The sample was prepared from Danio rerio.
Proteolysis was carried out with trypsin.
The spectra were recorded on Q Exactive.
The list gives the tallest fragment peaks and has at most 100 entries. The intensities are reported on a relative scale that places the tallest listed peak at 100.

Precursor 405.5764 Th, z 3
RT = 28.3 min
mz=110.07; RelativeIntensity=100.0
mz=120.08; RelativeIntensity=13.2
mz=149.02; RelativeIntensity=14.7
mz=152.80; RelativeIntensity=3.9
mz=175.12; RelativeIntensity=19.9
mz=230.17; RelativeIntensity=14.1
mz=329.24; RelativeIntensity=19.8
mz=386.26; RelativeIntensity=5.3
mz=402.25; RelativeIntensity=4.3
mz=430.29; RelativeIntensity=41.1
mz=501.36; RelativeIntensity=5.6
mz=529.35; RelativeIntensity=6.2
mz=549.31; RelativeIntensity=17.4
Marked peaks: 110.07 [imm(H)] | 120.08 [imm(F)] | 175.12 [y1] | 230.17 [cleaved tag] | 329.24 [b1] | 402.25 [y3] | 430.29 [b2] | 501.36 [a3] | 529.35 [b3] | 549.31 [y4]
Call: (tmt)-VTVHFLNR - 0.99
Modifications: a TMT 6/10/11-plex tag on the N-terminus | Chemical formula: C53[13C]4H92N15[15N]O13 | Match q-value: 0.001 | Source protein: Adrenodoxin, mitochondrial (fdx1, E7F7J1) | Location: 53-60 | Protein's organism: Danio rerio | Order not shown by the fragments: L6-N7